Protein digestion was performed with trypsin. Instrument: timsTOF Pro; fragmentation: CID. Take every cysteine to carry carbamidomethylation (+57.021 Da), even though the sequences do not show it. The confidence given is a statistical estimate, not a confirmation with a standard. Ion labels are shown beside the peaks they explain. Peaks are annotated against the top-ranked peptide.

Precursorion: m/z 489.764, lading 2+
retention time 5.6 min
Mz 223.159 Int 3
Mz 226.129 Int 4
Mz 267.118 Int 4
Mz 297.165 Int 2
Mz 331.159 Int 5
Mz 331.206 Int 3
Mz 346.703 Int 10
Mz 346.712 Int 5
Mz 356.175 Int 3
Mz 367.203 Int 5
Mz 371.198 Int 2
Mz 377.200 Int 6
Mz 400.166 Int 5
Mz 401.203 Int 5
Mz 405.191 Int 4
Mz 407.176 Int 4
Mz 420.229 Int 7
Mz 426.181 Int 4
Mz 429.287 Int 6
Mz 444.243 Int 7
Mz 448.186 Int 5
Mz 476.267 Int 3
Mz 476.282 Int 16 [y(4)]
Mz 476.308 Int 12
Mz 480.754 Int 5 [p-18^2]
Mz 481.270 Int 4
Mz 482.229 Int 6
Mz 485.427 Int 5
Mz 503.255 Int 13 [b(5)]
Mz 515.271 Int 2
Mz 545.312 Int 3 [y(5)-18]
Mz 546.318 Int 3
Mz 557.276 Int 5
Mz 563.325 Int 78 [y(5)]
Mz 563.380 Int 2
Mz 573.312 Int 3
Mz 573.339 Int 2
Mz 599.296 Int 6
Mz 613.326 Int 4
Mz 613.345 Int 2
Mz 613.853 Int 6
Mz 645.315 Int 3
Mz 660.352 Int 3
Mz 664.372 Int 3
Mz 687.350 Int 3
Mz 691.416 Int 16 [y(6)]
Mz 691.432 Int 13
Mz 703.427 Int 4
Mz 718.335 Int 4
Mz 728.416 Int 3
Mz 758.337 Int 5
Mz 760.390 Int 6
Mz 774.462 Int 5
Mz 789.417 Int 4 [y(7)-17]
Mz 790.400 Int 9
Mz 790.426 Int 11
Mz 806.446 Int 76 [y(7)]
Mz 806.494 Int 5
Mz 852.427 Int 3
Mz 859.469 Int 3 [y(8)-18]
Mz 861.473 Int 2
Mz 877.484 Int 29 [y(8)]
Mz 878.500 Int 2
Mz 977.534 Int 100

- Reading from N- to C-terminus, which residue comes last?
  R, that is, arginine.

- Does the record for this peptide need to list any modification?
  No reportable modification.

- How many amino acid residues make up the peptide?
  9 residues long.

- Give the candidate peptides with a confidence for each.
  TADKSSLTR
Probability correct: 0.99

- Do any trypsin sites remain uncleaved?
  Missed after K4; count 1.

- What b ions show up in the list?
  b5.

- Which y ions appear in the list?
  y4, y5, y6, y7 and y8.

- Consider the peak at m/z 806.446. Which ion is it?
  For m/z 806.446, the assignment is y(7): the last 7 residues (DKSSLTR), charge 1+.